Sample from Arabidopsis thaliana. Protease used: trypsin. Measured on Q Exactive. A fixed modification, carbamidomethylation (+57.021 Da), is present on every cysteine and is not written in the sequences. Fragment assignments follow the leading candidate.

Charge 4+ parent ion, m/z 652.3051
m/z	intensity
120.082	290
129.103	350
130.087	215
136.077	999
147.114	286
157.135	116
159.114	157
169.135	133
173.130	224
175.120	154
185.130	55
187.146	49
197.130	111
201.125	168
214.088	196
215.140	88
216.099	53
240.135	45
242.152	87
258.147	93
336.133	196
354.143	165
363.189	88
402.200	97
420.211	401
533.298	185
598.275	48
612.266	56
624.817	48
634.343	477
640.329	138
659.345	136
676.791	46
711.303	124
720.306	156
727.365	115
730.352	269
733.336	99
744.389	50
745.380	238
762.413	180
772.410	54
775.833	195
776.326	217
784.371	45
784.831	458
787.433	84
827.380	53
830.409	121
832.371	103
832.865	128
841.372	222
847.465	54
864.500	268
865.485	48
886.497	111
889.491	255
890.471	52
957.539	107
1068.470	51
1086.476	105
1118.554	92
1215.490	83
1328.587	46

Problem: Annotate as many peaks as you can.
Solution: 147.114 is y(1); 363.189 is y(3); 420.211 is y(4); 533.298 is y(5); 634.343 is y(6); 762.413 is y(7); 354.143 is b(3); 1086.476 is b(9); 612.266 is b(10)++; 720.306 is b(12)++; 784.831 is b(13)++; 841.372 is b(14)++; 129.103 is y(1)-H2O; 130.087 is y(1)-NH3; 258.147 is y(2)-H2O; 402.200 is y(4)-H2O; 744.389 is y(7)-H2O; 745.380 is y(7)-NH3; 336.133 is b(3)-H2O; 1068.470 is b(9)-H2O; 711.303 is b(12)-H2O++; 775.833 is b(13)-H2O++; 776.326 is b(13)-NH3++; 832.371 is b(14)-H2O++; 832.865 is b(14)-NH3++; 169.135 is int PV-CO; 187.146 is int TI-CO; 197.130 is int PV; 215.140 is int TI; 733.336 is int PVCYNV; 136.077 is immonium Y

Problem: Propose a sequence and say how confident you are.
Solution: ESHPVCYNVHSEELYQTIGSEK
Confidence: 99%

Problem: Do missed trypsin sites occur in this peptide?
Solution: No site was missed.

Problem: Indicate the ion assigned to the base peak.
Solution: m/z 136.077: immonium Y, the immonium ion of tyrosine.

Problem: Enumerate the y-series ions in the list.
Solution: y1, y3, y4, y5, y6 and y7.